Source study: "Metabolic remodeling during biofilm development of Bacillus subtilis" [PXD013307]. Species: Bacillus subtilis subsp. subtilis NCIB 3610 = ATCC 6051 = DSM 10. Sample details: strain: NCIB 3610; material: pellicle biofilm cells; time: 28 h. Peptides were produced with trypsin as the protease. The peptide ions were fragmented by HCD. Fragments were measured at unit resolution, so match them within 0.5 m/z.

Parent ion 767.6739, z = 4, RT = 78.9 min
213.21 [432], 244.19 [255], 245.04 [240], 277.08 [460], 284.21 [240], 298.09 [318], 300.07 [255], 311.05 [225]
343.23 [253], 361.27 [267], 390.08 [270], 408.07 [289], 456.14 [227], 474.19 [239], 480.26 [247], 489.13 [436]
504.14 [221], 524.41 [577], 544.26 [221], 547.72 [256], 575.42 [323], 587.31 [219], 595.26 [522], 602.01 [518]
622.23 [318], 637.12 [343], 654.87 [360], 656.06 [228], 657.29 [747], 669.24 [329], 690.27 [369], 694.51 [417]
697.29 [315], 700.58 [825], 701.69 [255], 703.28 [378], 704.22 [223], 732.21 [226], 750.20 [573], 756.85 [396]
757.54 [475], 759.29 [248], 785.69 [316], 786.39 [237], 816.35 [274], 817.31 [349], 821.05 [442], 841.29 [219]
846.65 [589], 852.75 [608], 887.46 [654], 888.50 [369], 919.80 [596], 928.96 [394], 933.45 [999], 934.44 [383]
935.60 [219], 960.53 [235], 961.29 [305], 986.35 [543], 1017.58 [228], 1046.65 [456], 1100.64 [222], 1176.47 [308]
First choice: GAHAALPHN(+0.98)GFDPIIGASQLIVALQTIVSR (0.90)
Mods: deamidation on N9; Precursor error: +1.6 ppm; Bond coverage: 13 of 29; Protein: N-acetyl-L-cysteine deacetylase (sndA, O34980); Position in protein: 220-249; Organism: Bacillus subtilis; Neutral mass: 3066.666 Da; Residues whose order the peaks leave open: G1-A5, L6-D12, P13-I14, S18-I21, V28-R30
Peak labels:
- y3, 361.27
- y4, 474.19
- y5, 575.42
- y6, 703.28
- y7, 816.35
- y8, 887.46
- y9, 986.35
- b5, 408.07
- b12^2, 595.26
- b14^2, 700.58
- b15^2, 756.85
- b16^2, 785.69
- b17^2, 821.05
- b17^3, 547.72
- y2-H2O, 244.19
- y4-H2O, 456.14
- b5-H2O, 390.08
- y6 iso1, 704.22
- y8 iso1, 888.50